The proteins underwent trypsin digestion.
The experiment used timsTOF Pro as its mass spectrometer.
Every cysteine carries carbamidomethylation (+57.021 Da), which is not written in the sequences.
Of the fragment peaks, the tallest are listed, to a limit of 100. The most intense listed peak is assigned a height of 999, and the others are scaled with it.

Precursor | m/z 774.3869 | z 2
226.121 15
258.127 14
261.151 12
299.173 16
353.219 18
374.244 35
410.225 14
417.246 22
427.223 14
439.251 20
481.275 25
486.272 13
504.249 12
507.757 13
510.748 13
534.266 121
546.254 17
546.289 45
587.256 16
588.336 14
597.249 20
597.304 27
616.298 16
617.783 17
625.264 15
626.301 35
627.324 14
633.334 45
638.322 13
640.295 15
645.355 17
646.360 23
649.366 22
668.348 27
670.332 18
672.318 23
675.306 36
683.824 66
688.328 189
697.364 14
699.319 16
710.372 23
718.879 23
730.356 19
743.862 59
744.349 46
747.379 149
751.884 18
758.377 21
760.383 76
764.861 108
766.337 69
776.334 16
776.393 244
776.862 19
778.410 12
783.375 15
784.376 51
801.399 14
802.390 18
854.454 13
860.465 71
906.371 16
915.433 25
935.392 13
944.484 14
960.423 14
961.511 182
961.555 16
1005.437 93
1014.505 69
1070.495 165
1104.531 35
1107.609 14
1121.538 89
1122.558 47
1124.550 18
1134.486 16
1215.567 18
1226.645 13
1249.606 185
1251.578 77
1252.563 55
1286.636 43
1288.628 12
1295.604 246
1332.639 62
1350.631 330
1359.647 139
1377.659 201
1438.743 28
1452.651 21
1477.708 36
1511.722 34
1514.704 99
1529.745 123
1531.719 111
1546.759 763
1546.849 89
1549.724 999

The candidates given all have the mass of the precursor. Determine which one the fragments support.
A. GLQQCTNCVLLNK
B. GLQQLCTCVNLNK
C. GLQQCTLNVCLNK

Final answer: C, GLQQCTLNVCLNK.

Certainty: near certain, 99%
Labelled peaks:
261.151: y2
299.173: b3
374.244: y3
427.223: b4
534.266: y4
587.256: b5
616.298: y10-H2O^2
633.334: y5
730.356: y6-NH3
747.379: y6
783.375: b7-H2O
784.376: b7-NH3
801.399: b7
860.465: y7
915.433: b8
944.484: y8-NH3
961.511: y8
1014.505: b9
1104.531: y9-NH3
1121.538: y9
1249.606: y10
1359.647: y11-H2O
1377.659: y11